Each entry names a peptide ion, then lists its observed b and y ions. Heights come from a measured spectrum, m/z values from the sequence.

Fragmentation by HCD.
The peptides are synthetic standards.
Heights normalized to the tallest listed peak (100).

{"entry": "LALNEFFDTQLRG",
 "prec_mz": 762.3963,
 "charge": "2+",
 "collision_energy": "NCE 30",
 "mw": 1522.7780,
 "peak_mz": [185.1284,232.1404,298.2125,345.2245,412.2554,473.2831,541.2980,574.3307,688.3665,689.3577,836.4261,983.4945,1112.5371,1226.5801,1339.6641,1410.7012],
 "ab": [53,10,11,11,8,10,12,44,3,55,100,99,47,64,20,3],
 "ann": ["b2","y2","b3","y3","b4","y4","b5","y5","b6","y6","y7","y8","y9","y10","y11","y12"]}

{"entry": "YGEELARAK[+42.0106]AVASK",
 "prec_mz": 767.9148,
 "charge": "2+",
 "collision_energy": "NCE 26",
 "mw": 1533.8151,
 "peak_mz": [147.1128,234.1448,305.1819,404.2504,475.2875,479.1772,530.7747,566.2933,593.3511,615.8275,651.3461,657.8724,686.3832,694.8621,716.4301,890.4366,943.5684,1060.5422,1131.5793,1230.6477,1301.6848,1388.7168],
 "ab": [29,89,77,25,20,5,22,61,29,25,16,5,16,7,5,9,15,37,44,88,100,46],
 "ann": ["y1","y2","y3","y4","y5","b4","b9 2+","b10 2+","y11 2+","b11 2+","b12 2+","y12 2+","y13 2+","b13 2+","y7","b8","y9","b9","b10","b11","b12","b13"]}

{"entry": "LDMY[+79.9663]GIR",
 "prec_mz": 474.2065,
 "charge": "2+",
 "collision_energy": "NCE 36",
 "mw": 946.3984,
 "peak_mz": [175.1190,229.1183,288.2030,345.2245,360.1509,588.2542,719.2946,834.3216],
 "ab": [42,18,4,25,5,55,100,98],
 "ann": ["y1","b2","y2","y3","y5 2+","y4","y5","y6"]}

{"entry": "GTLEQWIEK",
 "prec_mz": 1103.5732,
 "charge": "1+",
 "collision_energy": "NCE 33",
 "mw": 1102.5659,
 "peak_mz": [147.1128,159.0764,276.1554,389.2395,401.2031,529.2617,575.3188,703.3774,715.3409,828.4250,832.4199,945.5040,957.4677],
 "ab": [22,6,48,39,64,58,100,34,87,29,24,10,9],
 "ann": ["y1","b2","y2","y3","b4","b5","y4","y5","b6","b7","y6","y7","b8"]}

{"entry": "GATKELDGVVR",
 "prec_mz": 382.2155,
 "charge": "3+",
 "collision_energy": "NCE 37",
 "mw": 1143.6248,
 "peak_mz": [129.0659,175.1190,274.1874,358.2085,373.2558,430.2773,458.2665,487.2511,545.3042,600.3351,658.3882,787.4308],
 "ab": [21,64,80,3,13,100,2,12,33,2,21,37],
 "ann": ["b2","y1","y2","b4","y3","y4","y8 2+","b5","y5","b6","y6","y7"]}

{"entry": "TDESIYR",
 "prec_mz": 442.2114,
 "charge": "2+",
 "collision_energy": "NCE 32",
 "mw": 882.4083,
 "peak_mz": [175.1190,217.0819,338.1823,346.1245,433.1565,451.2664,538.2984,667.3409,782.3679],
 "ab": [33,53,26,3,2,19,77,100,49],
 "ann": ["y1","b2","y2","b3","b4","y3","y4","y5","y6"]}

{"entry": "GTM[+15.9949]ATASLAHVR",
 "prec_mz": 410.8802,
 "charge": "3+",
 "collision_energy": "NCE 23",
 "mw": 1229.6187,
 "peak_mz": [159.0764,175.1190,206.1268,241.6453,274.1874,298.1874,306.1118,341.7034,377.1489,377.2219,411.2463,427.7458,463.2643,478.1966,482.2834,536.7820,549.2337,595.3674,636.2657,682.3995,753.4366,854.4843,925.5214],
 "ab": [31,7,8,9,10,8,12,18,5,29,37,52,100,4,49,92,2,16,2,32,28,19,3],
 "ann": ["b2","y1","y3 2+","y4 2+","y2","y5 2+","b3","y6 2+","b4","y7 2+","y3","y8 2+","y9 2+","b5","y4","y10 2+","b6","y5","b7","y6","y7","y8","y9"]}

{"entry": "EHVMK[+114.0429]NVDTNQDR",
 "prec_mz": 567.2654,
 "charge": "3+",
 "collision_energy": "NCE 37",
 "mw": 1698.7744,
 "peak_mz": [175.1190,267.1088,290.1459,366.1772,418.2045,497.2177,532.2474,602.2892,633.2951,739.3556,748.3220,847.3904,853.3985,961.4333],
 "ab": [40,50,8,33,15,9,26,4,74,7,100,23,4,18],
 "ann": ["y1","b2","y2","b3","y3","b4","y4","y9 2+","y5","b5","y6","y7","b6","y8"]}

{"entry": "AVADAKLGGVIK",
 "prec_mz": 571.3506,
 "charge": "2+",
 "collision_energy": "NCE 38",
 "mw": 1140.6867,
 "peak_mz": [147.1128,171.1128,242.1499,260.1969,357.1768,357.7473,359.2653,393.2658,416.2867,428.2140,450.7793,473.3082,486.2979,535.8320,556.3090,586.3923,669.3930,714.4872,726.4145,783.4359,785.5244,882.5043,900.5513,971.5884],
 "ab": [62,100,12,38,18,7,4,16,13,5,11,52,20,6,7,55,6,21,3,6,27,6,19,39],
 "ann": ["y1","b2","b3","y2","b4","y7 2+","y3","y8 2+","y4","b5","y9 2+","y5","y10 2+","y11 2+","b6","y6","b7","y7","b8","b9","y8","b10","y9","y10"]}

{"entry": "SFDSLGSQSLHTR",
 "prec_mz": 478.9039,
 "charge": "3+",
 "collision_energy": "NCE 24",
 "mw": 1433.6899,
 "peak_mz": [175.1190,207.1164,235.1077,276.1666,350.1347,413.2256,414.7198,437.1667,443.2305,499.7725,526.3096,543.2885,600.8020,613.3416,674.3362,741.4002,828.4323,885.4537],
 "ab": [3,80,21,4,9,7,5,2,31,16,3,27,100,8,4,5,4,13],
 "ann": ["y1","y3 2+","b2","y2","b3","y3","y7 2+","b4","y8 2+","y9 2+","y4","y10 2+","y11 2+","y5","y12 2+","y6","y7","y8"]}

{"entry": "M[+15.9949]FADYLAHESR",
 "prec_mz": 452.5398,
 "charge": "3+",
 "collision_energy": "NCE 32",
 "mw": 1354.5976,
 "peak_mz": [175.1190,262.1510,264.6299,295.1111,300.1484,356.6905,366.1482,391.1936,438.2221,481.1751,495.7356,528.2525,531.2542,599.2896,604.7884,644.2385,712.3737,875.4370,990.4639,1061.5011],
 "ab": [10,35,54,7,25,19,3,45,24,4,21,73,20,100,4,1,30,8,8,2],
 "ann": ["y1","y2","y4 2+","b2","y5 2+","y6 2+","b3","y3","y7 2+","b4","y8 2+","y4","y9 2+","y5","y10 2+","b5","y6","y7","y8","y9"]}

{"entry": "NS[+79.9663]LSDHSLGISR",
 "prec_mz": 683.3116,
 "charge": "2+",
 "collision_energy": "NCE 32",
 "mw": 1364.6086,
 "peak_mz": [175.1190,262.1510,282.0486,375.2350,385.2194,432.2565,442.7329,486.2489,542.7909,545.3406,632.3726,769.4315,884.4584,971.4905,1084.5746],
 "ab": [17,23,3,7,17,39,8,26,28,33,83,63,36,100,4],
 "ann": ["y1","y2","b2","y3","y7 2+","y4","y8 2+","y9 2+","y10 2+","y5","y6","y7","y8","y9","y10"]}

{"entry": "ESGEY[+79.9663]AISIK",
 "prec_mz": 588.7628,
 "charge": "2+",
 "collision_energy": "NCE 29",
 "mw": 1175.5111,
 "peak_mz": [147.1128,217.0819,260.1969,274.1034,347.2289,452.2148,460.3130,480.7255,524.2416,531.3501,717.2127,774.3798,903.4223,960.4438,1047.4758],
 "ab": [34,8,18,4,100,13,25,82,30,40,1,82,13,48,7],
 "ann": ["y1","b2","y2","b3","y3","y7 2+","y4","y8 2+","y9 2+","y5","b6","y6","y7","y8","y9"]}

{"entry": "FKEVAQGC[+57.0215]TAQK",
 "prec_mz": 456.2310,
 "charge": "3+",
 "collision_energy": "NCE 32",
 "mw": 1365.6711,
 "peak_mz": [147.1128,224.1317,275.1714,276.1707,288.1630,304.1471,332.6578,346.2085,352.1923,380.7030,396.6871,405.2133,447.2562,504.2816,575.3188,607.2868,610.3086,664.3083,703.3774,760.3988,792.3669,863.4040,962.4724,1092.5143],
 "ab": [23,2,23,25,3,5,1,32,3,2,2,24,52,33,27,25,5,100,3,4,9,3,1,1],
 "ann": ["y1","y4 2+","y2","b2","b5 2+","y5 2+","y6 2+","y3","b6 2+","b7 2+","y7 2+","b3","y4","b4","b5","y5","y11 2+","y6","b6","b7","y7","y8","y9","b10"]}